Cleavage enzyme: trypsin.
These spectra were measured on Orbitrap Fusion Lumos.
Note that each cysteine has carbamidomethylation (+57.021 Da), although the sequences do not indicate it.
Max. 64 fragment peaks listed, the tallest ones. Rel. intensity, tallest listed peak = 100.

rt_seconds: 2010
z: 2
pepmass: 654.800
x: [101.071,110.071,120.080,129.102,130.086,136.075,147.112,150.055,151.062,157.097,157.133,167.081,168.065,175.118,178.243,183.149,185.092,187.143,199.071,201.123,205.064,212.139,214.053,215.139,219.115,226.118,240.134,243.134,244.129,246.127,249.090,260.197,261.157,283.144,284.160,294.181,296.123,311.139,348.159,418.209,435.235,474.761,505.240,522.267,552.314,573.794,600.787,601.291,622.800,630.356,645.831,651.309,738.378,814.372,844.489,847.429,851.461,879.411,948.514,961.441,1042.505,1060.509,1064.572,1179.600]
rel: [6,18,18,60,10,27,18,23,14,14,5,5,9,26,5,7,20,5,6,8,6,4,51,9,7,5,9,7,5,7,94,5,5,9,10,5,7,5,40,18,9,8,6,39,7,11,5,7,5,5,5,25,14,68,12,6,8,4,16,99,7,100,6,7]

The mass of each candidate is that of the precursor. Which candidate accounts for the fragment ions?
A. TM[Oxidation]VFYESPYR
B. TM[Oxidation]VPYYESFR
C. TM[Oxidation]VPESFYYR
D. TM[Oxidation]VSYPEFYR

Answer A: TM[Oxidation]VFYESPYR.

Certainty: near certain, 99%
Peak assignments: 120.080 (immonium F), 136.075 (immonium Y), 175.118 (y1), 185.092 (b2-CH4SO), 249.090 (b2), 283.144 (FY-CO internal), 284.160 (b3-CH4SO), 311.139 (FY internal), 348.159 (b3), 418.209 (y3-NH3), 435.235 (y3), 505.240 (y4-NH3), 522.267 (y4), 622.800 (parent-CH4SO 2+), 651.309 (y5), 814.372 (y6), 961.441 (y7), 1042.505 (y8-H2O), 1060.509 (y8)